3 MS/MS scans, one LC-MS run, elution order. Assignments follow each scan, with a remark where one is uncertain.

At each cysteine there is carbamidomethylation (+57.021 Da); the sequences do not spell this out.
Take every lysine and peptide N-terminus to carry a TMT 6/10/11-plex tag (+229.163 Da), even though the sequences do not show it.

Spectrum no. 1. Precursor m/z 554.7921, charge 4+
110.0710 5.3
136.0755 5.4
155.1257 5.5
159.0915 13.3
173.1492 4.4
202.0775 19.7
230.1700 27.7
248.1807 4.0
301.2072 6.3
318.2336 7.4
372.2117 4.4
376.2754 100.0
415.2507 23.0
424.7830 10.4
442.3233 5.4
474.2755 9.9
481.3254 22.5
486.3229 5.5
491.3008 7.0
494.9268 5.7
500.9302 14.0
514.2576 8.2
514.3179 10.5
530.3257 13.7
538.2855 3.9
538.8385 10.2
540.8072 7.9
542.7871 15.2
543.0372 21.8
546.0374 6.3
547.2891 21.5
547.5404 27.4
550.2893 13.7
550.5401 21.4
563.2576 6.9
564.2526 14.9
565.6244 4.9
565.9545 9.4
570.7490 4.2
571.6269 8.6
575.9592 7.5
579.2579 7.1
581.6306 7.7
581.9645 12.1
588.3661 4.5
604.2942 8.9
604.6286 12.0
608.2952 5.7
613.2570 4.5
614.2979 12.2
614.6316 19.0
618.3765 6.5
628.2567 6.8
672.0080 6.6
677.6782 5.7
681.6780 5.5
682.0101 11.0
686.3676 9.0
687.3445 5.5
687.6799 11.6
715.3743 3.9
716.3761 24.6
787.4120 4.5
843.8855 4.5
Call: ANVSDAWEDIKDK with a calcium ion in place of two protons (+37.947 Da) (unlocalised) 90%
Assignments:
110.0710 5.3 <?>
136.0755 5.4 <?>
155.1257 5.5 <?>
159.0915 13.3 <Imm-W>
173.1492 4.4 <?>
202.0775 19.7 <?>
230.1700 27.7 <whole tag>
248.1807 4.0 <?>
301.2072 6.3 <b1>
318.2336 7.4 <?>
372.2117 4.4 <?>
376.2754 100.0 <y1>
415.2507 23.0 <b2>
424.7830 10.4 <y3++>
442.3233 5.4 <?>
474.2755 9.9 <y2-NH3>
481.3254 22.5 <y4++>
486.3229 5.5 <a3>
491.3008 7.0 <y2>
494.9268 5.7 <?>
500.9302 14.0 <y8+++>
514.2576 8.2 <?>
514.3179 10.5 <b3>
530.3257 13.7 <y5-NH3++>
538.2855 3.9 <?>
538.8385 10.2 <y5++>
540.8072 7.9 <?>
542.7871 15.2 <?>
543.0372 21.8 <?>
546.0374 6.3 <?>
547.2891 21.5 <?>
547.5404 27.4 <?>
550.2893 13.7 <p-H2O++++>
550.5401 21.4 <p-NH3++++>
563.2576 6.9 <?>
564.2526 14.9 <?>
565.6244 4.9 <?>
565.9545 9.4 <?>
570.7490 4.2 <?>
571.6269 8.6 <?>
575.9592 7.5 <?>
579.2579 7.1 <?>
581.6306 7.7 <?>
581.9645 12.1 <?>
588.3661 4.5 <?>
604.2942 8.9 <?>
604.6286 12.0 <?>
608.2952 5.7 <?>
613.2570 4.5 <?>
614.2979 12.2 <?>
614.6316 19.0 <?>
618.3765 6.5 <?>
628.2567 6.8 <?>
672.0080 6.6 <?>
677.6782 5.7 <?>
681.6780 5.5 <?>
682.0101 11.0 <?>
686.3676 9.0 <?>
687.3445 5.5 <?>
687.6799 11.6 <?>
715.3743 3.9 <y7++>
716.3761 24.6 <b5>
787.4120 4.5 <b6>
843.8855 4.5 <?>

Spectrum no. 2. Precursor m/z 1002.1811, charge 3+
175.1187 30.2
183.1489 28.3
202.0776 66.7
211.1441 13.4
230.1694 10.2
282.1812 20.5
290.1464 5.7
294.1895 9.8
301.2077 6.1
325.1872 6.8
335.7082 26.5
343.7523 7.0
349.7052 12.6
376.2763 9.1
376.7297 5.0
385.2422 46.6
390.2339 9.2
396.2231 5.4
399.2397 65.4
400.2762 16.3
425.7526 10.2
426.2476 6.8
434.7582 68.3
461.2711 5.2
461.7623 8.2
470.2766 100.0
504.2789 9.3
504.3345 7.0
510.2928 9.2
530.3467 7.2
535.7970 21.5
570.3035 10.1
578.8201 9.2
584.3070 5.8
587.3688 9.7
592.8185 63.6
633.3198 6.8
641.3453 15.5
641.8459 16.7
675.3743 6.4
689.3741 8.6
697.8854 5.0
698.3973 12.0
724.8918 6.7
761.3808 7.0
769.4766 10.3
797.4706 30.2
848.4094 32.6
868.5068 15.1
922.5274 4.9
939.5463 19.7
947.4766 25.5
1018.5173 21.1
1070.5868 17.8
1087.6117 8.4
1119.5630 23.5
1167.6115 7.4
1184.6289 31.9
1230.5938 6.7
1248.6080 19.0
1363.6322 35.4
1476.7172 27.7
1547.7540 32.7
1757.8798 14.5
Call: AVSMQVAAMNPIALDENAVSQETIDR picked at isotope +2 85%; else other 15%
Modified residues: only the fixed ones
Molecular formula: C123[13C]4H213N34[15N]O44S2
Explained intensity: 14%
Order taken from the database: S3-N17, T23-I24
Assignments:
175.1187 30.2 <y1>
183.1489 28.3 <?>
202.0776 66.7 <?>
211.1441 13.4 <?>
230.1694 10.2 <whole tag>
282.1812 20.5 <?>
290.1464 5.7 <y2>
294.1895 9.8 <?>
301.2077 6.1 <b1>
325.1872 6.8 <?>
335.7082 26.5 <?>
343.7523 7.0 <?>
349.7052 12.6 <?>
376.2763 9.1 <?>
376.7297 5.0 <?>
385.2422 46.6 <?>
390.2339 9.2 <?>
396.2231 5.4 <?>
399.2397 65.4 <?>
400.2762 16.3 <b2>
425.7526 10.2 <?>
426.2476 6.8 <?>
434.7582 68.3 <?>
461.2711 5.2 <?>
461.7623 8.2 <?>
470.2766 100.0 <?>
504.2789 9.3 <y4>
504.3345 7.0 <?>
510.2928 9.2 <?>
530.3467 7.2 <?>
535.7970 21.5 <?>
570.3035 10.1 <?>
578.8201 9.2 <?>
584.3070 5.8 <?>
587.3688 9.7 <?>
592.8185 63.6 <?>
633.3198 6.8 <y5>
641.3453 15.5 <?>
641.8459 16.7 <?>
675.3743 6.4 <?>
689.3741 8.6 <?>
697.8854 5.0 <?>
698.3973 12.0 <?>
724.8918 6.7 <?>
761.3808 7.0 <y6>
769.4766 10.3 <?>
797.4706 30.2 <?>
848.4094 32.6 <y7>
868.5068 15.1 <?>
922.5274 4.9 <?>
939.5463 19.7 <?>
947.4766 25.5 <y8>
1018.5173 21.1 <y9>
1070.5868 17.8 <?>
1087.6117 8.4 <?>
1119.5630 23.5 <?>
1167.6115 7.4 <?>
1184.6289 31.9 <?>
1230.5938 6.7 <?>
1248.6080 19.0 <?>
1363.6322 35.4 <?>
1476.7172 27.7 <?>
1547.7540 32.7 <?>
1757.8798 14.5 <?>

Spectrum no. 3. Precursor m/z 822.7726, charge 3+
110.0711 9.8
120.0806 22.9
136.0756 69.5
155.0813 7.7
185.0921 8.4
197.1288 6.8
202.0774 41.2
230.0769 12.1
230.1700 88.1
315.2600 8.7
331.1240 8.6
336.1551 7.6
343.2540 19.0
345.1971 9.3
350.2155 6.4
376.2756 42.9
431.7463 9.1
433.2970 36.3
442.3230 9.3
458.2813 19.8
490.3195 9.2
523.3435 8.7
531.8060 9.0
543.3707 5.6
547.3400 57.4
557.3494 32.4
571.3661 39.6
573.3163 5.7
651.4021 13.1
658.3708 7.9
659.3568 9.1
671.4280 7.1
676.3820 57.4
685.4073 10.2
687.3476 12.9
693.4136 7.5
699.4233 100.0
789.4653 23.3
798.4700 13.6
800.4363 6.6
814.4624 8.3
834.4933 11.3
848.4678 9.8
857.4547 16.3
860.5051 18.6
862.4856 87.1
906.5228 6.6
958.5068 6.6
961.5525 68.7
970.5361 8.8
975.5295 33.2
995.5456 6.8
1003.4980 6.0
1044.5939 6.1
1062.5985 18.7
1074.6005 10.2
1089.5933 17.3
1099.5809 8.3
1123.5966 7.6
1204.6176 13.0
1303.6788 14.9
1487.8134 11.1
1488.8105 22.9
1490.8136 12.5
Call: DLLQYVTTNN[+0.9840]VDALENGK 55%; else DLLQYVTTN[+0.9840]NVDALENGK 40%
Assignments (best match):
110.0711 9.8 <?>
120.0806 22.9 <?>
136.0756 69.5 <Imm-Y>
155.0813 7.7 <?>
185.0921 8.4 <?>
197.1288 6.8 <?>
202.0774 41.2 <?>
230.0769 12.1 <NN[+0.9840] internal>
230.1700 88.1 <whole tag>
315.2600 8.7 <?>
331.1240 8.6 <TNN[+0.9840] internal>
336.1551 7.6 <?>
343.2540 19.0 <?>
345.1971 9.3 <b1>
350.2155 6.4 <?>
376.2756 42.9 <y1>
431.7463 9.1 <?>
433.2970 36.3 <y2>
442.3230 9.3 <?>
458.2813 19.8 <b2>
490.3195 9.2 <?>
523.3435 8.7 <?>
531.8060 9.0 <?>
543.3707 5.6 <a3>
547.3400 57.4 <y3>
557.3494 32.4 <?>
571.3661 39.6 <b3>
573.3163 5.7 <?>
651.4021 13.1 <?>
658.3708 7.9 <y4-H2O>
659.3568 9.1 <y4-NH3>
671.4280 7.1 <a4>
676.3820 57.4 <y4>
685.4073 10.2 <?>
687.3476 12.9 <?>
693.4136 7.5 <?>
699.4233 100.0 <b4>
789.4653 23.3 <y5>
798.4700 13.6 <?>
800.4363 6.6 <?>
814.4624 8.3 <?>
834.4933 11.3 <a5>
848.4678 9.8 <?>
857.4547 16.3 <?>
860.5051 18.6 <y6>
862.4856 87.1 <b5>
906.5228 6.6 <?>
958.5068 6.6 <y7-NH3>
961.5525 68.7 <b6>
970.5361 8.8 <?>
975.5295 33.2 <y7>
995.5456 6.8 <?>
1003.4980 6.0 <?>
1044.5939 6.1 <b7-H2O>
1062.5985 18.7 <b7>
1074.6005 10.2 <y8>
1089.5933 17.3 <?>
1099.5809 8.3 <?>
1123.5966 7.6 <?>
1204.6176 13.0 <?>
1303.6788 14.9 <y10>
1487.8134 11.1 <?>
1488.8105 22.9 <?>
1490.8136 12.5 <?>

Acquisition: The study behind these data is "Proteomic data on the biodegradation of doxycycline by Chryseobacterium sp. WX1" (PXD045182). Source species: Chryseobacterium sp. P567. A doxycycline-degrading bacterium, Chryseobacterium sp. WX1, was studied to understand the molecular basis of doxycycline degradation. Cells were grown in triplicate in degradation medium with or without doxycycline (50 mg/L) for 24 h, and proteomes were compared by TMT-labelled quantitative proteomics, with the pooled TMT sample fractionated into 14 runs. Conditions of this sample: strain: WX1; material: cells; time: 24 h; medium: doxycycline degradation medium. Cleavage enzyme: trypsin. MS instrument: Orbitrap Exploris 480 | fragmentation: HCD.